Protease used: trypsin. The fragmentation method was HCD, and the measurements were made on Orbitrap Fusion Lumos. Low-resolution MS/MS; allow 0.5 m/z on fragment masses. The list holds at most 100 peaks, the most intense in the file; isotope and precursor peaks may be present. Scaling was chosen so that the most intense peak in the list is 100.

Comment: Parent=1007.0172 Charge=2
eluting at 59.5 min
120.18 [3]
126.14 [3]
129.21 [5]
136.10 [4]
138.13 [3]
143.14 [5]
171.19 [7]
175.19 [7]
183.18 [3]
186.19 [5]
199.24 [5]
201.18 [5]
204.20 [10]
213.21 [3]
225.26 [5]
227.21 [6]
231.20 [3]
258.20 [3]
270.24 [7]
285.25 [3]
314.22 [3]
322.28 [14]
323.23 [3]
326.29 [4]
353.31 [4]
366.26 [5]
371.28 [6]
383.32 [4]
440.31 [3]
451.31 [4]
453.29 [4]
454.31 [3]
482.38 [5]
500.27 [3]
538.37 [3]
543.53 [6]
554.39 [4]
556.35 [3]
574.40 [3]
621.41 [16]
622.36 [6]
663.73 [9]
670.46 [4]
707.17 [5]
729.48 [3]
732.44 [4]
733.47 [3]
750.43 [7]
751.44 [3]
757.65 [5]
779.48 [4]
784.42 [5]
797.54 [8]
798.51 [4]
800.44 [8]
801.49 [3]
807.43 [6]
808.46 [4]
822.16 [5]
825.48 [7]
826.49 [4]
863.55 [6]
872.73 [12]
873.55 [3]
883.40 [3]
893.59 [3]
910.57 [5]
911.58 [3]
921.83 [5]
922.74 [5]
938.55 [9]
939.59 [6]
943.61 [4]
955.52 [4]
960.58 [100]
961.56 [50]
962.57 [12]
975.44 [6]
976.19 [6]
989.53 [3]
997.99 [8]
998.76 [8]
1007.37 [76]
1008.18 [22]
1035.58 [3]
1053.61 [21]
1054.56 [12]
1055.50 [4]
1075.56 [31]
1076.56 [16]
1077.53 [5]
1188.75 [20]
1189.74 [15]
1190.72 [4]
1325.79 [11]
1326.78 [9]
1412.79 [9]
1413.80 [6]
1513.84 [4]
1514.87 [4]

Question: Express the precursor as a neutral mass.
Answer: Neutral mass = 2 × (m/z − 1.00728) = 2012.020 Da.

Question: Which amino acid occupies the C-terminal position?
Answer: The residue is arginine (R).

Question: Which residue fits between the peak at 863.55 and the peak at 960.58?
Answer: A gap of 97.03 fits proline (P), residue mass 97.05.

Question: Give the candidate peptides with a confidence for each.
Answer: GLVTETSHLDPIEGIEFR - confident

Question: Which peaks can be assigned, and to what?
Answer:
  120.18 imm. F
  143.14 a_2+
  171.19 b_2+
  175.19 y_1+
  270.24 b_3+
  322.28 y_2+
  353.31 b_4-H2O+
  371.28 b_4+
  451.31 y_3+
  482.38 b_5-H2O+
  500.27 b_5+
  538.37 y_9++
  621.41 y_5+
  622.36 y_5+ 13C
  663.73 y_11++
  670.46 b_7-H2O+
  732.44 y_6-H2O+
  750.43 y_6+
  751.44 y_6+ 13C
  797.54 a_8+
  807.43 b_8-H2O+
  825.48 b_8+
  826.49 b_8+ 13C
  863.55 y_7+
  872.73 y_15++
  910.57 a_9+
  938.55 b_9+
  939.59 b_9+ 13C
  943.61 y_8-NH3+
  960.58 y_8+
  961.56 y_8+ 13C
  1035.58 b_10-H2O+
  1053.61 b_10+
  1054.56 b_10+ 13C
  1075.56 y_9+
  1076.56 y_9+ 13C
  1188.75 y_10+
  1189.74 y_10+ 13C
  1325.79 y_11+
  1326.78 y_11+ 13C
  1412.79 y_12+
  1413.80 y_12+ 13C
  1513.84 y_13+
  1514.87 y_13+ 13C

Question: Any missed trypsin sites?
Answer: It has none.

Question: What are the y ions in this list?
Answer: y1, y2, y3, y5, y6, y7, y8, y9, y10, y11, y12, y13 and y15.

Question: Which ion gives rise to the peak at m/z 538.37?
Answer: The annotation at m/z 538.37 is y_9++, which stands for the last 9 residues (DPIEGIEFR), charge 2+.

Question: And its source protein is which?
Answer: Citrate synthase (A0A913X6D9), residues 86 to 103.